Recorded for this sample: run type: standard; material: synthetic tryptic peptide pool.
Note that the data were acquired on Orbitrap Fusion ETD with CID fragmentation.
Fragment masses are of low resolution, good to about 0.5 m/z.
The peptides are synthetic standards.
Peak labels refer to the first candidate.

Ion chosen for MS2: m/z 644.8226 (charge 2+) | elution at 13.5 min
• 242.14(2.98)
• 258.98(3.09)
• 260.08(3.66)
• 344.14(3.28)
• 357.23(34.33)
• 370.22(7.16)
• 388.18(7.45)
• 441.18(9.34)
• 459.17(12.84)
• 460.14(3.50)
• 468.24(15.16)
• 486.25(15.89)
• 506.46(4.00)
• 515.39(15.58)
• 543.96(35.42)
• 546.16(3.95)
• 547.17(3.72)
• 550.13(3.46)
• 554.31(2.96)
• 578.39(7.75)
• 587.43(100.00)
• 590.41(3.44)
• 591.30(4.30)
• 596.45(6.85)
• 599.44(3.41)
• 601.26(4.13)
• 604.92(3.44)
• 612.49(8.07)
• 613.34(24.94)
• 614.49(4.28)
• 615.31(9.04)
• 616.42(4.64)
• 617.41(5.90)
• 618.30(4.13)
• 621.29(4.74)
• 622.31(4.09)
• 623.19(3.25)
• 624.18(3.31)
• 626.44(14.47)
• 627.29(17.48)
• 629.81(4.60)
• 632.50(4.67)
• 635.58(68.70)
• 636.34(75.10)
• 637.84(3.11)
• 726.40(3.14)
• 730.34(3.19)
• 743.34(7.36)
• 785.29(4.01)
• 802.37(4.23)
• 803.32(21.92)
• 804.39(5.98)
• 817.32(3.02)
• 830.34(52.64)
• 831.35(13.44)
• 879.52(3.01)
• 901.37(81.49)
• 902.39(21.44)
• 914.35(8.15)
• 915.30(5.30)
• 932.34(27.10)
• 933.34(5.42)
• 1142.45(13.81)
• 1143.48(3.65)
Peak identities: 357.23 (y3), 486.25 (y4), 615.31 (y5), 743.34 (y6), 830.34 (y7), 901.37 (y8), 543.96 (y10(2+)), 587.43 (y11(2+)), 388.18 (b4), 459.17 (b5), 546.16 (b6), 803.32 (b8), 932.34 (b9), 1142.45 (b11), 468.24 (y4-18), 726.40 (y6-17), 370.22 (b4-18), 441.18 (b5-18), 785.29 (b8-18), 914.35 (b9-18), 515.39 (y9(2+) or b10(2+)), 635.58 (parent-18(2+)), 460.14 (b5 isotope), 616.42 (y5 isotope), 804.39 (b8 isotope), 831.35 (y7 isotope), 902.39 (y8 isotope), 933.34 (b9 isotope), 1143.48 (b11 isotope)
Candidate: DSGKASQEEPLK
Estimated confidence: 99%
PTMs: none | Theoretical neutral mass: 1287.6307 Da | Explained intensity: 70% | Precursor neutral mass: 1287.631 Da | Peptide ends: one end was not made by the enzyme | Residues whose order the peaks leave open: G3-K4, P10-L11